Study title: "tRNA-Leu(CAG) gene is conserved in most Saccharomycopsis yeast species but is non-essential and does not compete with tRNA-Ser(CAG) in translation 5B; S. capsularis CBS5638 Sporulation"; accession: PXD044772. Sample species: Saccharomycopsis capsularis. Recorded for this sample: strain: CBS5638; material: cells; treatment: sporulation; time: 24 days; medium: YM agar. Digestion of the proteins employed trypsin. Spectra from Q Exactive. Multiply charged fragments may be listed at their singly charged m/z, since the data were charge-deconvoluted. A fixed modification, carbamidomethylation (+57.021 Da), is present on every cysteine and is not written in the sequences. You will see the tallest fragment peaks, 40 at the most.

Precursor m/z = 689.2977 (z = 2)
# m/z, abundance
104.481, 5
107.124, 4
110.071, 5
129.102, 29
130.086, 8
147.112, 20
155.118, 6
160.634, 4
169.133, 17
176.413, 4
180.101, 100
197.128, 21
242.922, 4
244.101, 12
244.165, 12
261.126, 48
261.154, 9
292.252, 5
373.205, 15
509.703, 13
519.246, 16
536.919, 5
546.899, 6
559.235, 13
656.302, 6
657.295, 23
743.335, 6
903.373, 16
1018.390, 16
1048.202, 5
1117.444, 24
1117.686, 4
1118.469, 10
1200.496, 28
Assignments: 147.112 y1 +K, 261.154 y2 +N, 519.246 y5 +GNS, 656.302 y6 +H, 743.335 y7 +S, 903.373 y8 +C, 1018.390 y9 +D, 509.703 y9^2, 261.126 b2 +LM(ox), 1117.444 b10, 559.235 b10^2, 129.102 y1-H2O, 130.086 y1-NH3, 1200.496 y11-CH4SO, 197.128 b2-CH4SO, 657.295 p-CH4SO^2, 110.071 immonium H
Best candidate: LM(ox)VDCSHGNSNK [almost certain, 99%]
PTMs: oxidation on M2 | Elemental formula: C53H88N18O21S2 | Mass error: -0.3 ppm | Bond coverage: 8 of 11 | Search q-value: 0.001 | Termini: one end was not made by the enzyme